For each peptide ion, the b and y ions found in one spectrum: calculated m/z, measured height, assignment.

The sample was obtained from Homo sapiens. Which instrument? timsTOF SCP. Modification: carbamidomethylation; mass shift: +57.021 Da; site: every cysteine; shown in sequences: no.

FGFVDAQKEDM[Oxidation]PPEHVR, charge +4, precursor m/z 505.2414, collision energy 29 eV
637.3416(1.000) (y(5))
274.1874(0.976) (y(2))
411.2463(0.845) (y(3))
833.8963(0.726) (y(14)²⁺)
205.0972(0.702) (b(2))
784.3621(0.679) (y(13)²⁺)
627.3008(0.607) (y(10)²⁺)
637.2980(0.607) (b(6))
367.7008(0.571) (y(6)²⁺)
734.3944(0.548) (y(6))
540.2889(0.524) (y(4))
1125.4994(0.262) (y(9))
996.4567(0.155) (y(8))

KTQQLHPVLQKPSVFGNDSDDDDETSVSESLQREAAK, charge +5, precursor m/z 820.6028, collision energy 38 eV
703.3677(1.000) (y(13)²⁺)
523.3113(0.903) (b(9)²⁺)
651.3881(0.710) (b(11)²⁺)
466.7693(0.658) (b(8)²⁺)
368.7086(0.623) (b(6)²⁺)
417.2350(0.588) (b(7)²⁺)
358.2085(0.570) (b(3))
451.7563(0.553) (y(8)²⁺)
559.7936(0.500) (y(10)²⁺)
1009.5446(0.474) (b(18)²⁺)
767.8890(0.456) (y(14)²⁺)
652.8439(0.447) (y(12)²⁺)
599.3511(0.430) (b(5))
736.4100(0.430) (b(6))
940.4294(0.430) (y(17)²⁺)
825.4025(0.412) (y(15)²⁺)
1041.4589(0.404) (y(19)²⁺)
587.3406(0.368) (b(10)²⁺)
702.3893(0.360) (y(6))
815.4734(0.351) (y(7))
1031.5480(0.351) (y(9))
574.3307(0.316) (y(5))
609.3279(0.298) (y(11)²⁺)
902.5054(0.263) (y(8))
486.2671(0.219) (b(4))
1118.5801(0.079) (y(10))

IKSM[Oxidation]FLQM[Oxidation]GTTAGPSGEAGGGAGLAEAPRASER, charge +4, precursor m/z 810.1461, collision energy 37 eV
671.3471(1.000) (y(14)²⁺)
984.4801(0.873) (y(22)²⁺)
948.9615(0.841) (y(21)²⁺)
699.8578(0.778) (y(15)²⁺)
642.8364(0.762) (y(13)²⁺)
735.3764(0.690) (y(16)²⁺)
820.3945(0.627) (b(16)²⁺)
393.7145(0.587) (y(7)²⁺)
799.8977(0.571) (y(17)²⁺)
828.4084(0.571) (y(18)²⁺)
791.8839(0.563) (b(15)²⁺)
550.2964(0.540) (y(10)²⁺)
578.8071(0.476) (y(11)²⁺)
871.9244(0.476) (y(19)²⁺)
585.2883(0.460) (b(10)²⁺)
864.4648(0.437) (b(7))
304.1616(0.421) (y(2))
920.4344(0.413) (b(18)²⁺)
614.3256(0.373) (y(12)²⁺)
623.3221(0.357) (b(5))
736.4062(0.357) (b(6))
699.8414(0.341) (b(13)²⁺)
915.4643(0.302) (y(8))
1035.0039(0.294) (y(23)²⁺)
1068.5216(0.278) (b(9))
920.4508(0.246) (y(20)²⁺)
242.1863(0.206) (b(2))
476.2537(0.175) (b(4))
715.3846(0.167) (y(6))
1227.6440(0.151) (y(12))
462.2307(0.079) (y(4))
493.7543(0.079) (y(9)²⁺)